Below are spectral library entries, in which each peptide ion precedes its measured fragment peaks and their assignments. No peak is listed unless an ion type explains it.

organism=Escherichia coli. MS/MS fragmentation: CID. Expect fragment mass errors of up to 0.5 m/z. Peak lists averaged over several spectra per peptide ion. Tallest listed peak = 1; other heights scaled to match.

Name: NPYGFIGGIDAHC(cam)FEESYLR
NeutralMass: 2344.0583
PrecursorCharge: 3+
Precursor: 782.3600
[357.20 0.16] "b3-H2O",
[375.20 0.08] "b3",
[538.40 0.08] "y4",
[656.40 0.32] "y10^2",
[667.30 0.05] "y5",
[692.30 0.09] "b6",
[712.10 0.17] "y18^3",
[714.00 0.13] "y11^2",
[744.60 0.65] "y19^3",
[798.90 0.11] "y13^2",
[827.50 0.90] "y14^2",
[884.00 0.46] "y15^2",
[943.30 0.06] "y7",
[957.30 0.13] "y16^2",
[985.80 1.00] "y17^2",
[1034.40 0.05] "b10",
[1067.40 0.36] "y18^2",
[1103.40 0.09] "y8"
$$$$
Posterior probability: 99%

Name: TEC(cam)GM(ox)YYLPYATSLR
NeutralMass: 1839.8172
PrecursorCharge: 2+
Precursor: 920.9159
[476.30 0.07] "y4",
[547.30 0.05] "y5",
[577.20 0.03] "b5-H2O",
[710.40 0.03] "y6",
[740.30 0.09] "b6-H2O",
[741.30 0.03] "b6-H2O 13C",
[758.30 0.03] "b6",
[789.50 0.04] "y7-H2O",
[805.90 0.11] "y13^2",
[807.50 1.00] "y7",
[808.50 0.39] "y7 13C",
[1006.40 0.04] "a8",
[1016.40 0.22] "b8-H2O",
[1017.40 0.10] "b8-H2O 13C",
[1034.40 0.19] "b8",
[1035.40 0.06] "b8 13C",
[1083.60 0.26] "y9",
[1084.60 0.15] "y9 13C",
[1246.60 0.15] "y10",
[1247.60 0.09] "y10 13C",
[1294.60 0.03] "b10",
[1295.60 0.02] "b10 13C",
[1450.70 0.04] "y12",
[1451.70 0.03] "y12 13C",
[1466.60 0.03] "b12"
$$$$
Posterior probability: 99%

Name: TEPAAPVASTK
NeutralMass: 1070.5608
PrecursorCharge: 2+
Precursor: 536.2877
[203.10 0.02] "a2",
[421.40 1.00] "y9^2",
[470.20 0.02] "b5",
[602.30 0.03] "y6",
[841.40 0.24] "y9",
[842.50 0.07] "y9 13C"
$$$$
Posterior probability: 99%

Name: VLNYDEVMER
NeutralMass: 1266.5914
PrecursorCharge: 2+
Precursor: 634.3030
[185.20 0.03] "a2",
[304.30 0.08] "y2",
[327.20 0.05] "b3",
[435.20 0.26] "y3",
[436.20 0.04] "y3 13C",
[473.30 0.03] "b4-NH3",
[490.20 0.10] "b4",
[528.30 0.14] "y8^2",
[534.20 0.16] "y4",
[535.30 0.03] "y4 13C",
[584.70 0.12] "y9^2",
[605.10 0.09] "b5",
[625.30 0.08] "precursor-H2O^2",
[663.40 0.19] "y5",
[664.30 0.05] "y5 13C",
[717.30 0.04] "b6-NH3",
[734.20 0.03] "b6",
[778.30 0.52] "y6",
[779.30 0.13] "y6 13C",
[833.40 0.07] "b7",
[834.50 0.03] "b7 13C",
[941.30 0.37] "y7",
[947.30 0.03] "b8-NH3",
[964.50 0.04] "b8",
[1038.40 0.07] "y8-NH3",
[1055.40 1.00] "y8",
[1056.40 0.30] "y8 13C"
$$$$
Posterior probability: 99%